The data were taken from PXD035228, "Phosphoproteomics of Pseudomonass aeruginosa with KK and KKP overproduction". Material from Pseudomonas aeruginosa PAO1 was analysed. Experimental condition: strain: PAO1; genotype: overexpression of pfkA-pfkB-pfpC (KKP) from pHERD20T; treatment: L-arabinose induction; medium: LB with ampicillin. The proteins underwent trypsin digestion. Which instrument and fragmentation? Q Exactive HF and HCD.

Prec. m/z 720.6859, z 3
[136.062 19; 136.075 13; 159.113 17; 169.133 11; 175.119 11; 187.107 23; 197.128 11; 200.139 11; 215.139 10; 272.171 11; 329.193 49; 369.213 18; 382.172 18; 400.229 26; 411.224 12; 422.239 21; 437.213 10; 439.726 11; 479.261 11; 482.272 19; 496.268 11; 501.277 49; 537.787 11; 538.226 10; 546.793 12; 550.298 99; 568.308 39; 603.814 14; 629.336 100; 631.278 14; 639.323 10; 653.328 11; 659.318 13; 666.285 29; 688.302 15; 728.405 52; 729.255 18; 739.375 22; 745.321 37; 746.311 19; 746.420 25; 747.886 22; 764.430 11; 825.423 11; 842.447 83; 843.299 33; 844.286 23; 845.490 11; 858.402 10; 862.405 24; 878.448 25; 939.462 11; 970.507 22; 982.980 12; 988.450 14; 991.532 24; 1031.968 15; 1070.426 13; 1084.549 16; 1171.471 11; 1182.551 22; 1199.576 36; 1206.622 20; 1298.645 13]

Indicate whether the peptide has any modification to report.
Yes. On the peptide: phosphorylation on T3.

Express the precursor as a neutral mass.
2159.036 Da, where the mass equals 3 times (m/z − 1.00728).

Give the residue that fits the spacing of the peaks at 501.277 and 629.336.
The residue mass of glutamine (Q) is 128.059, which matches the gap of 128.059.

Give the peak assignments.
175.119 y1
272.171 y2
329.193 y3
400.229 y4
501.277 y5
629.336 y6
728.405 y7
842.447 y8
970.507 y9
1084.549 y10
1199.576 y11
1298.645 y12
747.886 y14 2+
215.139 b2
538.226 b5
666.285 b7
862.405 b9
825.423 y8-NH3
1182.551 y11-NH3
739.375 y14-NH3 2+
197.128 b2-H2O
369.213 b4-H3PO4
568.308 b7-H3PO4
745.321 b8-H2O
764.430 b9-H3PO4
411.224 int. PVVD
653.328 int. PVVDNQ

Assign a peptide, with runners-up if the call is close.
1. LTT[Phospho]AAGAPVVDNQNVQTAGPR 0.85
2. LT[Phospho]TAAGAPVVDNQNVQTAGPR 0.10
The doubt is over which residue is modified.

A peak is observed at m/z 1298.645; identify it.
Ion y12 is the peak at m/z 1298.645: the last 12 residues (VDNQNVQTAGPR), charge 1+.